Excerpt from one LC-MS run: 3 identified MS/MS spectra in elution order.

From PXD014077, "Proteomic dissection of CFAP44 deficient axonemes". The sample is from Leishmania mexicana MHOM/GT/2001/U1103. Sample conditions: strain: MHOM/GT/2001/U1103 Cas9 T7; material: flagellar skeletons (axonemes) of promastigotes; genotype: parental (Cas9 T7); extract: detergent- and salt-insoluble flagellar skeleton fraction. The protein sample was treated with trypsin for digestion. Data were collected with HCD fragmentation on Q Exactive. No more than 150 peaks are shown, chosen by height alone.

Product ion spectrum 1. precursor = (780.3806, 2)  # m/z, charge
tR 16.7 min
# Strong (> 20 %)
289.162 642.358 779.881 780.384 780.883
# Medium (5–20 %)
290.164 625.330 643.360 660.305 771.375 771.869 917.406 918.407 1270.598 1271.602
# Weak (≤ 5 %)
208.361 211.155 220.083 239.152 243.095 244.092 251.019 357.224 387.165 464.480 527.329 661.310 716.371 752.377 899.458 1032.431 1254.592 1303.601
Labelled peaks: 239.15 b2-NH3; 244.09 internal DQ; 289.16 y3; 290.16 y3 M+1; 357.22 b3; 387.17 y4-NH3; 527.33 b5; 625.33 b6-NH3; 642.36 b6; 643.36 b6 M+1; 660.31 y8; 661.31 y8 M+1; 771.38 p-NH3(2+); 779.88 p(2+); 780.38 p(2+) M+1; 780.88 p(2+) M+2; 899.46 b8; 917.41 y10; 918.41 y10 M+1; 1032.43 y11; 1270.60 b13; 1271.60 b13 M+1
Possible peptides:
1) RVTAVDQEGGAADGGR with an M+1 precursor - strong
Modifications: none | Matched intensity: 91%

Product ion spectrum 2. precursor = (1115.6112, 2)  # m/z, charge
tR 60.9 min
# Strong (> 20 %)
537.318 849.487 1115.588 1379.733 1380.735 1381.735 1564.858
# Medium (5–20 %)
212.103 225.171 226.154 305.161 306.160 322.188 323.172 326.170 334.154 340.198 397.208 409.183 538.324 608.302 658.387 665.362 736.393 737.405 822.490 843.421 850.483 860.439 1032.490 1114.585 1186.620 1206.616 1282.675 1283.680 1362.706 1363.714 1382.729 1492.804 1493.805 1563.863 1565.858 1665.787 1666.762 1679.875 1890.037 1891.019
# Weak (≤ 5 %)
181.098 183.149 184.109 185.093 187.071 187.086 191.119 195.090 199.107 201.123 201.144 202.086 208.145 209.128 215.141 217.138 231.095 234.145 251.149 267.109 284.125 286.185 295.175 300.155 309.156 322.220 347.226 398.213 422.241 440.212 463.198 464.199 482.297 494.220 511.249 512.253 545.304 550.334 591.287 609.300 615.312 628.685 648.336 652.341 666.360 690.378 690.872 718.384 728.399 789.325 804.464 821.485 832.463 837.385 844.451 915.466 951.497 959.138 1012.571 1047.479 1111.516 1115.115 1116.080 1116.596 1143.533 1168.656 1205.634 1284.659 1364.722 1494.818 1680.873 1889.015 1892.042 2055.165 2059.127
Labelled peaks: 208.15 b2-H2O; 209.13 b2-NH3; 226.15 b2; 286.19 y2-NH3; 300.16 internal LDA; 309.16 internal PNP; 322.19 b3-H2O; 323.17 b3-NH3; 326.17 internal PLD; 340.20 b3; 397.21 internal PLDA; 398.21 internal PLDA M+1; 422.24 internal PNPL; 440.21 internal NPLD; 537.32 y4; 538.32 y4 M+1; 550.33 b5; 608.30 internal PNPLDA; 609.30 internal PNPLDA M+1; 615.31 internal PPSSFV; 648.34 b6-NH3; 652.34 y5; 665.36 b6; 666.36 b6 M+1; 690.38 y12(2+); 718.38 b7-H2O; 736.39 b7; 821.49 a8; 822.49 a8 M+1; 832.46 b8-NH3; 849.49 b8; 850.48 b8 M+1; 1282.68 y11; 1283.68 y11 M+1; 1362.71 y12-NH3; 1363.71 y12-NH3 M+1; 1364.72 y12-NH3 M+2; 1379.73 y12; 1380.74 y12 M+1; 1381.74 y12 M+2; 1382.73 y12 M+3; 1492.80 y13; 1493.81 y13 M+1; 1494.82 y13 M+2; 1563.86 y14; 1564.86 y14 M+1; 1565.86 y14 M+2; 1889.02 y17
Possible peptides:
1) KPNPLDALPPSSFVLDAYKR with an M+2 precursor - strong
Modifications: none | Matched intensity: 64%

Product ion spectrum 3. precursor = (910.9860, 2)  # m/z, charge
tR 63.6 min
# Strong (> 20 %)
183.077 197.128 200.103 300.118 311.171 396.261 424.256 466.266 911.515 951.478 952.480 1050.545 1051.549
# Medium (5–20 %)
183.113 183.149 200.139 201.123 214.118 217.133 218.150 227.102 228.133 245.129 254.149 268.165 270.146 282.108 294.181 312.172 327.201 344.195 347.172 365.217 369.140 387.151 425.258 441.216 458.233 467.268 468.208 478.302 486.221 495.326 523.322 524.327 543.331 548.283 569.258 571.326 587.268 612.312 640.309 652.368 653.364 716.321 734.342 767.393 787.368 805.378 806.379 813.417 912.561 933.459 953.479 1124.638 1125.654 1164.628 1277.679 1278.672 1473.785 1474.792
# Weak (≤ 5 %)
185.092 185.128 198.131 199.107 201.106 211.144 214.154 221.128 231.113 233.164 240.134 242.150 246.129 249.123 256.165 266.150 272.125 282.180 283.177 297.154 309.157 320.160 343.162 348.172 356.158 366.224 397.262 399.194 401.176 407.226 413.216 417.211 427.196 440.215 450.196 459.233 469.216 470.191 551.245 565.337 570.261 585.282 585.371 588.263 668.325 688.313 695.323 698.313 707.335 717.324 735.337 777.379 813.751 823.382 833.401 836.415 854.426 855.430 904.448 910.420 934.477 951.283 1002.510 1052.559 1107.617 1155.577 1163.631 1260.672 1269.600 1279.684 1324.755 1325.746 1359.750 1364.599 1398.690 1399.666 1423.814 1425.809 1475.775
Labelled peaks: 183.08 b2-NH3; 200.10 b2; 200.14 y2-H2O; 201.11 b2 M+1; 201.12 y2-NH3; 218.15 y2; 282.11 internal PSD-H2O; 300.12 internal PSD; 311.17 internal PVN; 312.17 internal PVN M+1; 320.16 internal TFA; 327.20 internal VNI; 344.20 internal FPV; 347.17 b3; 348.17 b3 M+1; 365.22 y3; 387.15 internal PSDS; 424.26 internal PVNI; 425.26 internal PVNI M+1; 427.20 b4-NH3; 466.27 y4; 467.27 y4 M+1; 486.22 internal PSDSV; 523.32 internal PVNIV; 524.33 internal PVNIV M+1; 565.34 y5; 587.27 internal PSDSVT; 640.31 b6-NH3; 652.37 y6; 767.39 y7; 836.42 y8-H2O; 854.43 y8; 855.43 y8 M+1; 933.46 y9-H2O; 951.48 y9; 952.48 y9 M+1; 953.48 y9 M+2; 1050.55 y10; 1051.55 y10 M+1; 1052.56 y10 M+2; 1163.63 y11; 1164.63 y11 M+1; 1277.68 y12; 1278.67 y12 M+1; 1279.68 y12 M+2; 1473.79 y14; 1474.79 y14 M+1
Possible peptides:
1) AQFPVNIVPSDSVTFAK with an M+1 precursor - very strong
Modifications: none | Matched intensity: 61%